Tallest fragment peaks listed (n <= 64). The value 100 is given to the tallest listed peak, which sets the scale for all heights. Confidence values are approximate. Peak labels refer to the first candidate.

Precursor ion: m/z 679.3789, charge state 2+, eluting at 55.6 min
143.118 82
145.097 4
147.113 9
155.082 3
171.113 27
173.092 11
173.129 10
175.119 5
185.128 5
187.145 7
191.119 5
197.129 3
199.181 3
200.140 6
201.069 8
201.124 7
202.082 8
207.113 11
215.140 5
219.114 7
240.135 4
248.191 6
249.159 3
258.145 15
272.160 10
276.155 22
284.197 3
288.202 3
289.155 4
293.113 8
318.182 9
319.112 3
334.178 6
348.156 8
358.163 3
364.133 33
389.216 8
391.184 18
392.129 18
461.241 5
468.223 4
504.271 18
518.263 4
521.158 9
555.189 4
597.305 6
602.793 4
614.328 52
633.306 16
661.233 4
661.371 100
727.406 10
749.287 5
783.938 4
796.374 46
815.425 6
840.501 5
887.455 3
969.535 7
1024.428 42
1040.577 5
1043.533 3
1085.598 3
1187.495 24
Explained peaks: 147.113 [y1], 614.328 [y5], 727.406 [y6], 840.501 [y7], 1040.577 [y9], 171.113 [b2], 318.182 [b3], 389.216 [b4], 518.263 [b5], 969.535 [b9], 258.145 [y2-NH3], 597.305 [y5-NH3], 143.118 [a2], 348.156 [int. FAE], 461.241 [int. FAEI], 468.223 [int. PQNQ]
Putative peptide: VAFAEIIPQNQK - very high
PTMs: none
Precursor mass error: +2.3 ppm
Bond coverage: 8 of 11
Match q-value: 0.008
Species: Homo sapiens
Neutral mass: 1356.743 Da
Order not shown by the fragments: V1-A2, P8-Q9, N10-Q11

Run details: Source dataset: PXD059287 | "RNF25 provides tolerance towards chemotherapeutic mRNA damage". In terms of species, the sample is from Homo sapiens. Experimental condition: strain: HAP1; material: cells; dose: 5 µM; time: 4 hours; extract: diGly (ubiquitin remnant) peptide enrichment. Digestion protease: trypsin. Fragmentation was carried out by HCD, with Q Exactive Plus as the instrument.